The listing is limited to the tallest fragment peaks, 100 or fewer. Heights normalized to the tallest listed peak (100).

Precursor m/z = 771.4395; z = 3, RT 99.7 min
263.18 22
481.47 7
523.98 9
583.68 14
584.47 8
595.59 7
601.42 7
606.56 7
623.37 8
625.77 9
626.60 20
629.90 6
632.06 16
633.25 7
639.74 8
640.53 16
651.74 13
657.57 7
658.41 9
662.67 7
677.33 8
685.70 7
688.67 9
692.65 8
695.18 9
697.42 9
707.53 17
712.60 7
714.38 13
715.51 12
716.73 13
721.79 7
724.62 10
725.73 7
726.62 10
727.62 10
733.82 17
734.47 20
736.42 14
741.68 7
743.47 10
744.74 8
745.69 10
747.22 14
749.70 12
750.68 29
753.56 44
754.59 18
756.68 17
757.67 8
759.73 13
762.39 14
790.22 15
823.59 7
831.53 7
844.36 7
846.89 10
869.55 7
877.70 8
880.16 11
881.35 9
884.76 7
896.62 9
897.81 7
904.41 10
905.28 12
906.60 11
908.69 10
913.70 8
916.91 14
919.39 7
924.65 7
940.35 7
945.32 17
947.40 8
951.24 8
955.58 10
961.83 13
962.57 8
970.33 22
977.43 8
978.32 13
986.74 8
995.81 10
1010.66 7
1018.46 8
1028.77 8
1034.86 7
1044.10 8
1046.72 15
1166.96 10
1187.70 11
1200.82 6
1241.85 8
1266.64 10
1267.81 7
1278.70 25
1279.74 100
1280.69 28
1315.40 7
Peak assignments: 945.32 -> b22++; 1046.72 -> y12; 916.91 -> b21++; 906.60 -> b11-H2O or y20-H2O++; 724.62 -> b9; 1266.64 -> b14; 745.69 -> y16++; 995.81 -> b23++; 695.18 -> y15++; 523.98 -> y12++; 1044.10 -> b24++; 986.74 -> y22++ or b23-H2O++; 951.24 -> y21++; 481.47 -> y5; 831.53 -> b19++; 823.59 -> b10; 924.65 -> b11; 1267.81 -> b14 isotope
Shortlist:
- GAIVAAGAIVTQDVPAGAVVAGTPAK[Label:13C(6)15N(2)] 0.80
Measured neutral mass: 2311.297 Da

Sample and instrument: This one is from Staphylococcus aureus subsp. aureus str. Newman. The proteins were cleaved with trypsin. Peptide fragmentation: CID. Fragment m/z values are accurate only to about 0.5.